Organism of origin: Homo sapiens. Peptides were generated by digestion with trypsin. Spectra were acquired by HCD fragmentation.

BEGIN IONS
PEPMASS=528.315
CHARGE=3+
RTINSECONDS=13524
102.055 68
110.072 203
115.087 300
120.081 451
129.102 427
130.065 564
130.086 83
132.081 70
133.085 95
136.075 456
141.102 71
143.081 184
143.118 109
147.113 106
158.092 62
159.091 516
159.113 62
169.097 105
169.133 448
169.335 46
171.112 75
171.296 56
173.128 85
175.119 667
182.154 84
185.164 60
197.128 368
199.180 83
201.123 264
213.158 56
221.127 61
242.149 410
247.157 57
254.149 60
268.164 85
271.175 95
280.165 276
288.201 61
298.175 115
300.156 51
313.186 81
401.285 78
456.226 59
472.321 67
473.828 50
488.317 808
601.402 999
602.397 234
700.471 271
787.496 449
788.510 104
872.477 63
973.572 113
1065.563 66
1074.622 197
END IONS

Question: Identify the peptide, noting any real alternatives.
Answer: AAVAPVTWSVISLLR (0.99)

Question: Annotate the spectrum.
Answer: 115.087 [a2], 141.102 [internal-AP-28], 143.081 [b2], 143.118 [internal-AV-28], 158.092 [y1-17], 159.091 [Imm-W], 169.097 [internal-AP], 169.133 [internal-PV-28], 171.112 [internal-AV], 173.128 [internal-VT-28], 175.119 [y1], 185.164 [internal-VI-28], 197.128 [internal-PV], 201.123 [internal-VT], 213.158 [internal-VI], 242.149 [b3], 268.164 [internal-VAP], 271.175 [y2-17], 280.165 [internal-PVT-18], 288.201 [y2], 298.175 [internal-PVT], 313.186 [b4], 401.285 [y3], 488.317 [y4], 601.402 [y5], 700.471 [y6], 787.496 [y7], 973.572 [y8], 1074.622 [y9]

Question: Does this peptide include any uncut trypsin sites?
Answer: No, none.

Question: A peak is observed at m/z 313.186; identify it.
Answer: The ion observed at m/z 313.186 is b4. It represents the first 4 residues (AAVA), charge 1+.